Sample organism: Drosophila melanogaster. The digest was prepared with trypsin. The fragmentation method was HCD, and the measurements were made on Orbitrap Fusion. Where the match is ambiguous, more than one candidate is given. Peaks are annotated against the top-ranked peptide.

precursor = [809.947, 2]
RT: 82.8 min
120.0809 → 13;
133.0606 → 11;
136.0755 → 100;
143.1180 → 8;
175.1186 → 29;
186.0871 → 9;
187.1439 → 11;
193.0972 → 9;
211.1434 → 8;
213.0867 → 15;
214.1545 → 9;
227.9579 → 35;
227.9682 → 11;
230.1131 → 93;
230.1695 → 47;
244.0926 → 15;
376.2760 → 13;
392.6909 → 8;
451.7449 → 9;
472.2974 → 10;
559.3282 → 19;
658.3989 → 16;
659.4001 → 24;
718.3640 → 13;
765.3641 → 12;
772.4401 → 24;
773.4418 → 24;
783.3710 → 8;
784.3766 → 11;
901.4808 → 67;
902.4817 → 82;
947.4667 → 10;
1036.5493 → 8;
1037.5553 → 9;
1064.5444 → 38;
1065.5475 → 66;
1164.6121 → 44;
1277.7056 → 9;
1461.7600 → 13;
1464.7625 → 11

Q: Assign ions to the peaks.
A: {"133.0606": "y1 +N", "230.1131": "y2 +P", "472.2974": "b2 +(+229.16)-IE", "559.3282": "b3 +S", "658.3989": "b4 +V", "772.4401": "b5 +N", "901.4808": "b6 +E", "1064.5444": "b7 +Y", "213.0867": "y2-NH3", "1036.5493": "a7", "211.1434": "IP internal", "244.0926": "NE internal", "136.0755": "Y immonium", "230.1695": "tag ion", "773.4418": "b5 isotope", "1037.5553": "a7 isotope"}

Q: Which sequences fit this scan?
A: (+229.16)-IESVNEYVLIPN - near certain

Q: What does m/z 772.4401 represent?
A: m/z 772.4401, ion b5, the first 5 residues (IESVN), charge 1+.

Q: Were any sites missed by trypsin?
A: No site was missed.

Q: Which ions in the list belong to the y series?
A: y1 and y2.